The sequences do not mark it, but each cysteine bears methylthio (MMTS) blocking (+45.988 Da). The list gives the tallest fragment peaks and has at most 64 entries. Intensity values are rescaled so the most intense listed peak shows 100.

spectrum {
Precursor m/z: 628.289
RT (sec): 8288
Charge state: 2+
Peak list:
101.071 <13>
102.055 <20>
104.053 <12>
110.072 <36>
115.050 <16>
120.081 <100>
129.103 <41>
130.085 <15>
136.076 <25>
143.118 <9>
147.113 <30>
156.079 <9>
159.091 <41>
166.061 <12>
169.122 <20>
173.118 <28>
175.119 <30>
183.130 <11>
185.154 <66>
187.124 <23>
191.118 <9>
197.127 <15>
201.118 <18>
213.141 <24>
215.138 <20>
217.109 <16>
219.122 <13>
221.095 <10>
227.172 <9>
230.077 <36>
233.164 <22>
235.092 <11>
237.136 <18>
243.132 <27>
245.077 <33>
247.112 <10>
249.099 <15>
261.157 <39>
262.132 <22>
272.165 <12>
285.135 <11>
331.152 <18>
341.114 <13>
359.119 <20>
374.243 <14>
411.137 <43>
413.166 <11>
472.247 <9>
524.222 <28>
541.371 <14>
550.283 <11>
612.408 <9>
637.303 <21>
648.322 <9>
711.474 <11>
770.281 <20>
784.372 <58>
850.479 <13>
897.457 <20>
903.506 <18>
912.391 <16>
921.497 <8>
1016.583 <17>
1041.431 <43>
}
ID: GGDEIFILCDK
Match confidence: possible
Also possible: GGDEIFLLCDK (possible)
Neutral mass: 1254.563 Da
Labelled peaks for the leading candidate:
y1 147.113
y3 411.137
y4 524.222
y5 637.303
y6 784.372
y7 897.457
b2 115.050
b3 230.077
b4 359.119
y1-18 129.103
y1-17 130.085
b4-18 341.114
int(IFI) 374.243
Imm-E 102.055
Imm-F 120.081

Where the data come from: Derived from Gallus gallus. Recorded for this sample: strain: specific-pathogen-free White Leghorn; material: spleen; time: 4 days post-infection. Protease for the digest: trypsin. Measured on Q Exactive.